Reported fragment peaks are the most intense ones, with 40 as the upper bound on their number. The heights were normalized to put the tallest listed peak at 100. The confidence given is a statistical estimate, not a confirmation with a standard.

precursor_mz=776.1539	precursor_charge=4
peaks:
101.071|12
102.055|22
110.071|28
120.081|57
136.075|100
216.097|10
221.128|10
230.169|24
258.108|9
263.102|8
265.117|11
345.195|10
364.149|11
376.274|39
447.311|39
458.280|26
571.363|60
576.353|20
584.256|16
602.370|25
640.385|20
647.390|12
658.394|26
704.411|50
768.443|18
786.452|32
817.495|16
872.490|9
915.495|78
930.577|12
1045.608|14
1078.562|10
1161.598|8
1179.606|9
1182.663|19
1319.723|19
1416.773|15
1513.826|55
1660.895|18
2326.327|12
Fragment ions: 376.274 is y1, 447.311 is y2, 576.353 is y3, 647.390 is y4, 704.411 is y5, 817.495 is y6, 930.577 is y7, 1045.608 is y8, 1182.663 is y9, 1319.723 is y10, 1416.773 is y11, 1513.826 is y12, 1660.895 is y13, 345.195 is b1, 458.280 is b2, 571.363 is b3, 658.394 is b4, 786.452 is b5, 915.495 is b6, 1078.562 is b7, 1179.606 is b8, 640.385 is b4-H2O, 768.443 is b5-H2O, 1161.598 is b8-H2O, 216.097 is internal-SQ, 258.108 is internal-QE, 263.102 is internal-FD, 265.117 is internal-YT, 364.149 is internal-TFD, 584.256 is internal-PPHHD, 101.071 is imm Q, 102.055 is imm E, 110.071 is imm H, 120.081 is imm F, 136.075 is imm Y, 230.169 is whole tag
Interpretation: [TMT6plex]-DLLSQEYTFDFPPHHDIIGAEAK[TMT6plex] (99%)
Modifications: a TMT 6/10/11-plex tag on the N-terminus and a TMT 6/10/11-plex tag on K23 | Molecular formula: C137[13C]8H215N31[15N]2O42 | Monoisotopic mass: 3100.5911 Da | Mass error: -1.5 ppm | Share of listed intensity explained: 94% | Cleavages seen: 21 of 22 | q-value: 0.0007 | Protein: Sarcosine dehydrogenase, mitochondrial (NEMVEDRAFT_v1g174872, A7SVT6) | Neutral mass: 3100.586 Da | Stretches of unproven order: F9-D10

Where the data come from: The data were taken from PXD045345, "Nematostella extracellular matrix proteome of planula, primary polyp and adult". The sample derives from Nematostella vectensis. Recorded for this sample: material: decellularized mesoglea (extracellular matrix). The sample was digested using trypsin. Measurements were performed with Q Exactive as the instrument.